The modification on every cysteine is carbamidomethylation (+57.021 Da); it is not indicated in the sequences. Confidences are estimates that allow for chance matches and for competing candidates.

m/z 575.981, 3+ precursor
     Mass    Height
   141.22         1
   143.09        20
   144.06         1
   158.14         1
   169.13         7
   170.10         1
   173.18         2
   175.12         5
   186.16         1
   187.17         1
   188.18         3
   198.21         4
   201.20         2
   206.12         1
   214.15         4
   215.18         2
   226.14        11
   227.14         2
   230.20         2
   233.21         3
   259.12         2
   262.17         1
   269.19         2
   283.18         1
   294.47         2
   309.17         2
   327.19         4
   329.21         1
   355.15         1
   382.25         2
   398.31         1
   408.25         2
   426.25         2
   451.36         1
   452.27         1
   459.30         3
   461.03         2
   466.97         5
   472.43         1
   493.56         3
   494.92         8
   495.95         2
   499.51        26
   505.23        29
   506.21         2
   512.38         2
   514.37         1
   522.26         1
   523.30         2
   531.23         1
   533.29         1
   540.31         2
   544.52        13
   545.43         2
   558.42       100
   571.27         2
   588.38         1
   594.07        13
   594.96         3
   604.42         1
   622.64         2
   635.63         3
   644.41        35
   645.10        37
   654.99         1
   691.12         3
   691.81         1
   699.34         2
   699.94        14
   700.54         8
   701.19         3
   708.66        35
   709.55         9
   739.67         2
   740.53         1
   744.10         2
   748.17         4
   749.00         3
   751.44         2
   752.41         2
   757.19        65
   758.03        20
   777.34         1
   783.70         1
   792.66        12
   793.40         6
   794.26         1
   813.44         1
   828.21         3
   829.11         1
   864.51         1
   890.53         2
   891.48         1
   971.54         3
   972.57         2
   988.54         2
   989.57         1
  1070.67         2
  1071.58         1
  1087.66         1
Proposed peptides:
#1 AAAPQTVVSALEEQRR	99%
Formula: C72H124N24O25 | Matched intensity: 40% | Backbone bonds with an ion: 10 of 15 | Protein's organism: Trypanosoma brucei | Order taken from the database: S9-E13, Q14-R15
Assignments:
ion	m/z
b2	143.09
y1	175.12
b3	214.15
y3 2+	230.20
y3	459.30
y8 2+	494.92
b11 2+ or y13 3+	505.23
y9 2+	544.52
y10 2+	594.07
y11 2+	644.41
y12 2+	708.66
y13 2+	757.19
y14 2+	792.66
y15 2+	828.21
y8-NH3	971.54
y8-NH3 iso1	972.57

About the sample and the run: Sample organism: Trypanosoma brucei. Sample details: strain: procyclic form 29-13; material: mitochondrial extract; extract: streptavidin pulldown of biotinylated proteins; genotype: RESC6-TurboID, RESC14 RNAi. Cleaved with trypsin. The instrument was Orbitrap Fusion Lumos, and the fragmentation method was HCD. The fragment scans are low resolution (about ±0.5 m/z).